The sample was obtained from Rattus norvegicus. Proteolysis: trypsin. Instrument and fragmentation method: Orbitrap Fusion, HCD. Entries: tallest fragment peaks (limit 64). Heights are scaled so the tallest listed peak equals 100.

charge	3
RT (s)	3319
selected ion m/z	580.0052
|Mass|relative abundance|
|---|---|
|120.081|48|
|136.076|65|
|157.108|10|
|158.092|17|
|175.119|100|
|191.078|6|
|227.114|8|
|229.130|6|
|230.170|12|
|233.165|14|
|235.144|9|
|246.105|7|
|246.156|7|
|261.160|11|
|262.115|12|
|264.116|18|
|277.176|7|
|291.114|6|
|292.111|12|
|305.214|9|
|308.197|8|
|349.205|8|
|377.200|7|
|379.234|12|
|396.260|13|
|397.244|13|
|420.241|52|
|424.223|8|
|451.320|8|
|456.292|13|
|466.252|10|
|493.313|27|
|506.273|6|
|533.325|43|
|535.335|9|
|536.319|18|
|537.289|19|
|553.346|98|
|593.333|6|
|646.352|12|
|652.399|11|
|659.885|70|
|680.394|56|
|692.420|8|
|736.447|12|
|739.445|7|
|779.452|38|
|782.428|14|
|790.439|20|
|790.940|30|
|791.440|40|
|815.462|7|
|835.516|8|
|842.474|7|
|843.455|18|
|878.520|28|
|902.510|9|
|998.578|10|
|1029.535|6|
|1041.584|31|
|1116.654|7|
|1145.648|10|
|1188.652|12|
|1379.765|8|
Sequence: [+304.2071]-DLFYVSRPPLAR
Match probability: 99%
Close rivals: none found
Mods: a TMTpro tag on the N-terminus
Chemical formula: C75[13C]7H129N19[15N]2O20
Monoisotopic mass: 1736.9898 Da
Error: +2.3 ppm
Cleavages seen: 9 of 11
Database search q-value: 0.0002
Protein match: Ras/Rap GTPase-activating protein SynGAP (Syngap1, Q9QUH6)
Location: 804-815
Species: Rattus norvegicus
Measured neutral mass: 1736.994 Da
Annotation: 175.119 = y(1); 246.156 = y(2); 456.292 = y(4); 553.346 = y(5); 277.176 = y(5)^2; 659.885 = y(11)^2; 420.241 = b(1); 533.325 = b(2); 680.394 = b(3); 843.455 = b(4); 593.333 = b(7)^2; 1379.765 = b(9); 157.108 = y(1)-H2O; 158.092 = y(1)-NH3; 229.130 = y(2)-NH3; 536.319 = y(5)-NH3; 692.420 = y(6)-NH3; 779.452 = y(7)-NH3; 878.520 = y(8)-NH3; 1041.584 = y(9)-NH3; 1188.652 = y(10)-NH3; 652.399 = a(3); 815.462 = a(4); 233.165 = int LF-CO; 261.160 = int LF; 308.197 = int PPL; 379.234 = int PPLA; 424.223 = int LFY; 506.273 = int YVSR; 120.081 = imm(F); 136.076 = imm(Y); 305.214 = whole tag